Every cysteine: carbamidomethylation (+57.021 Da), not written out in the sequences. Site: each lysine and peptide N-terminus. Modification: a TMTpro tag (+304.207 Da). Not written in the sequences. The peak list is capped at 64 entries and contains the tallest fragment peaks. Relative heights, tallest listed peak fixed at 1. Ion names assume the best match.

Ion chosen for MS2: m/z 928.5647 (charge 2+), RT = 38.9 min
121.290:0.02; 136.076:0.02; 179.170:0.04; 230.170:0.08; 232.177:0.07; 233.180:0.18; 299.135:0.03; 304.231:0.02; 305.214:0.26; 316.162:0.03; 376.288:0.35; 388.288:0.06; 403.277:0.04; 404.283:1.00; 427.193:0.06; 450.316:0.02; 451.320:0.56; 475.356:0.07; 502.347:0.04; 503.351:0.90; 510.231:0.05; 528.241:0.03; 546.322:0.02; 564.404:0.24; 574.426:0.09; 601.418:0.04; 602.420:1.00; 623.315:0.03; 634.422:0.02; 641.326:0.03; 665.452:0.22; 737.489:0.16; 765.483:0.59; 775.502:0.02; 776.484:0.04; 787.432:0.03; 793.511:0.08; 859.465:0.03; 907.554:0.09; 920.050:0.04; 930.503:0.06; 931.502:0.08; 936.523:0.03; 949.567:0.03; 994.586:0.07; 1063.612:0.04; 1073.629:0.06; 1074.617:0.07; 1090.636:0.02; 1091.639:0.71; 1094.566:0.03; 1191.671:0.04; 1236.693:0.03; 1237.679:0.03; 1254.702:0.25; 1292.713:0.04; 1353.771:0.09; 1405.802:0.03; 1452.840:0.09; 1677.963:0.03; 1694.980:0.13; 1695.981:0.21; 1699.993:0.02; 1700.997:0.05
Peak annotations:
y1 451.320
y2 564.404
y3 665.452
y4 793.511
y5 907.554
y6 994.586
y7 1091.639
y7 2+ 546.322
y8 1254.702
y9 1353.771
y10 1452.840
b1 404.283
b2 503.351
b3 602.420
b4 765.483
b6 949.567
b7 1063.612
b8 1191.671
b9 1292.713
b10 1405.802
y4-H2O 775.502
y4-NH3 776.484
y7-H2O 1073.629
y7-NH3 1074.617
y8-H2O 1236.693
y8-NH3 1237.679
a1 376.288
a2 475.356
a3 574.426
a4 737.489
precursor-NH3 2+ 920.050
int(PSN) 299.135
int(PSNQ) 427.193
int(PSNQT) 528.241
int(PSNQTL) 641.326
imm Y 136.076
intact tag 305.214
Assignment: VVVYPSNQTLK
Confidence in the match: 99%
Modified residues: only the fixed ones; Formula: C73[13C]14H144N16[15N]4O23; Calculated monoisotopic mass: 1855.1064 Da; Matched intensity: 84%; Backbone bonds with an ion: 10 of 10; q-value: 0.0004; Protein match: Probable tRNA(His) guanylyltransferase (THG1L, Q9NWX6); Residues: 160-170; Species: Homo sapiens; Precursor neutral mass: 1855.115 Da

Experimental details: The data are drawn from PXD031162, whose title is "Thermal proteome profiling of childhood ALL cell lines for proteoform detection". The origin of the sample is Homo sapiens. The sample: material: cells; health: childhood B cell precursor acute lymphoblastic leukemia; extract: soluble protein after heat treatment; fraction: 56. The protease used was trypsin. The spectra come from Q Exactive HF, and fragmentation was by HCD.